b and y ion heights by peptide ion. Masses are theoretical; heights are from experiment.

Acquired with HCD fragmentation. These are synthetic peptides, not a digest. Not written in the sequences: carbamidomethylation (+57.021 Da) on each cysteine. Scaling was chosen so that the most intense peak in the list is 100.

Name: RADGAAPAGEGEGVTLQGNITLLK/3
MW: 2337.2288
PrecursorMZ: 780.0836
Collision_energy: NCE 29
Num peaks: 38
147.11 22 y1
187.14 16 y3^2
260.20 13 y2
320.16 4 b7^2
343.17 9 b3
373.28 12 y3
384.19 5 b9^2
443.77 6 y8^2
448.71 11 b10^2
471.23 15 b5
474.33 23 y4
477.23 10 b11^2
541.75 15 b12^2
542.27 100 b6
570.26 26 b13^2
587.41 4 y5
619.79 11 b14^2
639.32 4 b7
670.32 28 b15^2
701.46 6 y6
710.36 30 b8
758.48 62 y7
767.38 23 b9
819.40 4 b18^2
876.42 5 b19^2
886.54 52 y8
896.42 51 b10
953.44 19 b11
999.62 31 y9
1040.03 10 b22^2
1082.49 26 b12
1100.67 79 y10
1139.51 46 b13
1199.74 8 y11
1238.58 22 b14
1256.76 12 y12
1339.62 6 b15
1452.71 4 b16

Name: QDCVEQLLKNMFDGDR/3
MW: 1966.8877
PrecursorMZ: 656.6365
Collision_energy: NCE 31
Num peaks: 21
175.12 38 y1
244.09 25 b2
347.17 61 y3
404.12 6 b3
462.19 33 y4
491.72 48 y8^2
548.27 27 y9^2
604.81 17 y10^2
609.26 77 y5
632.23 4 b5
668.84 25 y11^2
733.36 82 y12^2
740.30 35 y6
782.89 56 y13^2
854.35 100 y7
862.91 64 y14^2
873.38 4 b7
920.42 31 y15^2
982.44 44 y8
1095.53 22 y9
1208.61 6 y10

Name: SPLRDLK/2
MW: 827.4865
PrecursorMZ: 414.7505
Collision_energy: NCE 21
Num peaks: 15
147.11 11 y1
185.09 2 b2
260.20 85 y2
285.16 1 b5^2
298.18 1 b3
322.71 1 y5^2
341.70 1 b6^2
371.23 9 y6^2
375.22 1 y3
454.28 1 b4
531.32 2 y4
569.30 100 b5
644.41 3 y5
682.39 11 b6
741.46 1 y6

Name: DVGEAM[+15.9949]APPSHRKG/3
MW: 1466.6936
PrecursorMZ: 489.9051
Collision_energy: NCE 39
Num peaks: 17
204.13 2 y2
215.10 18 b2
272.12 5 b3
341.19 11 y6^2
360.24 7 y3
389.72 61 y7^2
425.24 5 y8^2
497.29 7 y4
498.76 4 y9^2
534.27 10 y10^2
584.33 6 y5
598.80 3 y11^2
627.31 16 y12^2
681.38 37 y6
778.43 100 y7
849.47 28 y8
996.50 3 y9

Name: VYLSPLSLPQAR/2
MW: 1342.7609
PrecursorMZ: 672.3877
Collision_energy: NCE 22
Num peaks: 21
175.12 1 y1
246.16 1 y2
263.14 45 b2
376.22 28 b3
441.26 34 y8^2
463.26 42 b4
471.27 28 y4
484.78 19 y9^2
541.32 15 y10^2
560.31 2 b5
584.35 8 y5
622.85 5 y11^2
671.38 12 y6
673.39 5 b6
760.42 4 b7
784.47 4 y7
873.51 8 b8
881.52 100 y8
968.55 45 y9
1081.64 24 y10
1244.70 1 y11

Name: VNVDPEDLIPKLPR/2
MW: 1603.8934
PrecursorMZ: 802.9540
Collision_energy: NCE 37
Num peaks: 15
175.12 12 y1
214.12 76 b2
272.17 25 y2
313.19 3 b3
385.26 7 y3
428.21 2 b4
513.35 2 y4
589.35 8 y10^2
610.40 100 y5
723.49 16 y6
836.57 32 y7
951.60 20 y8
1080.64 10 y9
1177.69 97 y10
1292.72 16 y11

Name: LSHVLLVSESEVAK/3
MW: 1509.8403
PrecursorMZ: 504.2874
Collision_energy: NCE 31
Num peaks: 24
147.11 7 y1
159.11 2 y3^2
201.12 2 b2
218.15 17 y2
267.15 1 y5^2
275.67 2 b5^2
317.22 13 y3
332.21 4 b6^2
338.18 12 b3
375.19 4 y7^2
381.75 1 b7^2
424.72 1 y8^2
425.26 1 b8^2
437.25 31 b4
446.26 5 y4
533.29 43 y5
533.30 43 b10^2
550.33 62 b5
662.34 23 y6
663.42 58 b6
749.37 100 y7
762.49 7 b7
848.44 13 y8
961.52 1 y9

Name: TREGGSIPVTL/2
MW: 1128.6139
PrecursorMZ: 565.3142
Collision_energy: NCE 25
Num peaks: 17
132.10 6 y1
233.15 77 y2
258.16 1 b2
332.22 1 y3
351.18 3 b7^2
387.20 1 b3
399.71 31 b8^2
429.27 57 y4
444.22 1 b4
449.24 10 b9^2
499.77 29 b10^2
588.27 3 b6
701.36 100 b7
798.41 1 b8
872.47 1 y9
897.48 64 b9
998.53 6 b10

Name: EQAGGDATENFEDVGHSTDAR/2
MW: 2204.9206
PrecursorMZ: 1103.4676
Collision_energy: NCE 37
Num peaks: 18
175.12 17 y1
246.16 100 y2
258.11 19 b2
329.15 4 b3
361.18 7 y3
462.23 10 y4
549.26 24 y5
629.25 4 b7
686.32 21 y6
743.34 50 y7
842.41 47 y8
957.44 24 y9
1086.48 23 y10
1233.55 17 y11
1347.59 17 y12
1476.64 8 y13
1577.68 6 y14
1648.72 4 y15

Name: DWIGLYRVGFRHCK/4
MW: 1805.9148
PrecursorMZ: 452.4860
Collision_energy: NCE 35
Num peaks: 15
147.11 46 y1
302.11 20 b2
307.14 5 y2
402.70 3 y6^2
408.21 3 y9^3
445.91 5 y10^3
452.74 13 b7^2
464.92 49 y11^3
502.61 31 y12^3
604.32 4 b10^2
611.82 15 y9^2
668.36 15 y10^2
696.87 100 y11^2
753.41 3 y12^2
903.46 3 y7

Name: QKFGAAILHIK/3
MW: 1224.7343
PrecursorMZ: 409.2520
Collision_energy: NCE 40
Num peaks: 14
147.11 66 y1
199.13 12 y3^2
255.67 8 y4^2
257.16 5 b2
260.20 76 y2
312.22 5 y5^2
397.26 98 y3
404.23 11 b3
510.34 100 y4
532.29 3 b5
603.32 6 b6
623.42 20 y5
694.46 15 y6
822.52 8 y8